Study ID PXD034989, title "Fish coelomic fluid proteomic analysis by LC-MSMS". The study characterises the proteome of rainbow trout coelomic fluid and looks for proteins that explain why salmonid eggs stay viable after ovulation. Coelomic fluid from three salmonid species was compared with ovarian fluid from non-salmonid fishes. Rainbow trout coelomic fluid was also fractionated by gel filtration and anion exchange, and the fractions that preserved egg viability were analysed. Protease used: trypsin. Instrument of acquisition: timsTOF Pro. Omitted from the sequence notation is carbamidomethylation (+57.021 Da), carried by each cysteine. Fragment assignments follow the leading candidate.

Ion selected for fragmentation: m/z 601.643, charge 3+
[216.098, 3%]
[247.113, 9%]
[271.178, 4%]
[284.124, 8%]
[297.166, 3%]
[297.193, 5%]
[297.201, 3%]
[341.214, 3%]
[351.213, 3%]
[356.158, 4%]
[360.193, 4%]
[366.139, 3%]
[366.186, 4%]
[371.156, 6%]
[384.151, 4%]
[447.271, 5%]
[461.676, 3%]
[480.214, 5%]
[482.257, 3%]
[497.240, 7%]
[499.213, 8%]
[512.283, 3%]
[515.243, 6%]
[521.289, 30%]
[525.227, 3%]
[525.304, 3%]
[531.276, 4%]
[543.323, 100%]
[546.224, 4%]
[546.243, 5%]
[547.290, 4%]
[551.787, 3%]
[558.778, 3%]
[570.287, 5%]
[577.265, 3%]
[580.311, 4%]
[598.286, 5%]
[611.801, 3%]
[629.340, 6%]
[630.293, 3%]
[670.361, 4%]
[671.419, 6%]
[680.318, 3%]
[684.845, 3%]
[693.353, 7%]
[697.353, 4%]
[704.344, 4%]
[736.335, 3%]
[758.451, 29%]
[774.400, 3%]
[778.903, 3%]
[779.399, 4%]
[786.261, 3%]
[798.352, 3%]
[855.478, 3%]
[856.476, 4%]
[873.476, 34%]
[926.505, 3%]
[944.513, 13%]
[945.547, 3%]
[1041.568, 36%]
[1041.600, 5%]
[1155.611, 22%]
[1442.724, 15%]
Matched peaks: [(543.323, "y5"), (671.419, "y6"), (758.451, "y7"), (873.476, "y8"), (944.513, "y9"), (1041.568, "y10"), (521.289, "y10++"), (1155.611, "y11"), (693.353, "y13++"), (1442.724, "y14"), (247.113, "b2"), (360.193, "b3"), (630.293, "b12++"), (271.178, "y2-NH3"), (926.505, "y9-H2O"), (512.283, "y10-H2O++"), (684.845, "y13-NH3++"), (482.257, "b5-CH4SO"), (697.353, "b7-CH4SO"), (216.098, "internal-TN"), (284.124, "internal-PAD"), (371.156, "internal-PADS")]
Rank 1: VM(+15.99)LGETNPADSKPGTIR as its M+1 isotope
Match confidence: 0.90
Mods: oxidation on M2 | Cleavages seen: 10 of 16 | Order not shown by the fragments: V1-M2, E5-T6, P13-R17